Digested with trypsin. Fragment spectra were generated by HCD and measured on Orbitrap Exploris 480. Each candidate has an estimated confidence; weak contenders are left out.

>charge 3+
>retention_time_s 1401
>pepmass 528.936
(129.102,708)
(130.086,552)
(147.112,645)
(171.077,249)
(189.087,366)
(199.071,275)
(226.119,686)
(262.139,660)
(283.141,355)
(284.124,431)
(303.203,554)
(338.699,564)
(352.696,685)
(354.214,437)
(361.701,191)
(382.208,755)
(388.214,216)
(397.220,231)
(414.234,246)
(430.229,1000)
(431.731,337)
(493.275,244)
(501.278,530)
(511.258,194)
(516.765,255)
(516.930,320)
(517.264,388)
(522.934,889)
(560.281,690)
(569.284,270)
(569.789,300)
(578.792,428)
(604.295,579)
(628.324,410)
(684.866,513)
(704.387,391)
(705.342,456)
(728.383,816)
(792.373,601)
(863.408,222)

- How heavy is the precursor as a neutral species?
  In daltons, 1583.786, from (m/z − 1.00728) × 3.

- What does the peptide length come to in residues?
  A total of 15 residues.

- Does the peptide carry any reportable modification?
  The answer is no.

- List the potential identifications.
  {"ESLVRHASTSSPADK": "almost certain"}

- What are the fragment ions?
  y1 at 147.11, y2 at 262.14, y4 at 430.23, y5 at 517.26, y6 at 604.30, y7 at 705.34, y8 at 792.37, y9 at 863.41, y11++ at 578.79, y12++ at 628.32, y13++ at 684.87, y14++ at 728.38, b6++ at 361.70, b7++ at 397.22, y1-H2O at 129.10, y1-NH3 at 130.09, b2-H2O at 199.07, b6-H2O at 704.39, b6-H2O++ at 352.70, b7-H2O++ at 388.21, b8-H2O++ at 431.73, b11-H2O++ at 569.28, a2 at 189.09, parent-H2O+++ at 522.93, int(PAD) at 284.12, b11-H2O++ iso1 at 569.79

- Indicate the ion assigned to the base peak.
  m/z 430.229 corresponds to y4, i.e. the last 4 residues (PADK), charge 1+.

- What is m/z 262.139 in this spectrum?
  Identity of m/z 262.139: y2 - the last 2 residues (DK), charge 1+.